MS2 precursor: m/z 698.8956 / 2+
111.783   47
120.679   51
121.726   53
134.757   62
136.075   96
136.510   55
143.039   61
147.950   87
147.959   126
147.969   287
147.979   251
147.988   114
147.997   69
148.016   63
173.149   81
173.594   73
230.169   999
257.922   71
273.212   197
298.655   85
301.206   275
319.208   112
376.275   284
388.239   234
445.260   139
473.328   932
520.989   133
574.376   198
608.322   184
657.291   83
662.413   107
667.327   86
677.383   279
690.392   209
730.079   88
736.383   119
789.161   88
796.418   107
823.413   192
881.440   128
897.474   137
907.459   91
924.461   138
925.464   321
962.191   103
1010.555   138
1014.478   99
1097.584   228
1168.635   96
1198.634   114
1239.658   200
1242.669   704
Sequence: [+229.1629]-ASGYQSTPK[+229.1629]
Probability correct: 99%
Modifications: a TMT 6/10/11-plex tag on the N-terminus and a TMT 6/10/11-plex tag on K9 | Chemical formula: C56[13C]8H103N13[15N]2O19 | Calculated mass: 1395.7764 Da | Precursor mass error: +0.2 ppm | Intensity explained: 43% | Bond coverage: 8 of 8 | Order taken from the database: none
Peaks accounted for:
111.783   47 "none"
120.679   51 "none"
121.726   53 "none"
134.757   62 "none"
136.075   96 "Y immonium"
136.510   55 "none"
143.039   61 "none"
147.950   87 "none"
147.959   126 "none"
147.969   287 "none"
147.979   251 "none"
147.988   114 "none"
147.997   69 "none"
148.016   63 "none"
173.149   81 "none"
173.594   73 "none"
230.169   999 "intact tag"
257.922   71 "none"
273.212   197 "a1"
298.655   85 "none"
301.206   275 "b1"
319.208   112 "none"
376.275   284 "y1"
388.239   234 "b2"
445.260   139 "b3"
473.328   932 "y2"
520.989   133 "none"
574.376   198 "y3"
608.322   184 "b4"
657.291   83 "none"
662.413   107 "none"
667.327   86 "none"
677.383   279 "none"
690.392   209 "none"
730.079   88 "none"
736.383   119 "b5"
789.161   88 "none"
796.418   107 "none"
823.413   192 "b6"
881.440   128 "none"
897.474   137 "none"
907.459   91 "none"
924.461   138 "b7"
925.464   321 "none"
962.191   103 "none"
1010.555   138 "none"
1014.478   99 "none"
1097.584   228 "none"
1168.635   96 "none"
1198.634   114 "none"
1239.658   200 "none"
1242.669   704 "none"

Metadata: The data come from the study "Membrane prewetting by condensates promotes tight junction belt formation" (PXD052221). Sample species: Canis lupus familiaris. The sample was digested using trypsin. Spectrometer: Orbitrap Fusion Lumos.